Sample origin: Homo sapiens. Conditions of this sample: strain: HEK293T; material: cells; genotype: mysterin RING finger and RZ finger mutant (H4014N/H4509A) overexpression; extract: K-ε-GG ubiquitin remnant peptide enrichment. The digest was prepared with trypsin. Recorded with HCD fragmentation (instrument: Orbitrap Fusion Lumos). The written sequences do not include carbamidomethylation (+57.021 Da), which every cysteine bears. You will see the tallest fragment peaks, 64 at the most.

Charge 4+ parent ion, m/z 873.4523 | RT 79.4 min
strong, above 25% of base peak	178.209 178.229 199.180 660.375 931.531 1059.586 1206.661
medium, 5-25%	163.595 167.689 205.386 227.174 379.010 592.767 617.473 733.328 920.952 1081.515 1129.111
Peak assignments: 660.38 -> y5; 931.53 -> y8 +GTL; 1059.59 -> y9 +Q; 1206.66 -> y10 +F; 227.17 -> b2 +LL; 199.18 -> a2
Peptide matches:
#1 LLSLVDSAGQRDETGNNSVQTVFQGTLAATK[GG]R	60%
#2 none of these	40%
Neutral mass: 3489.780 Da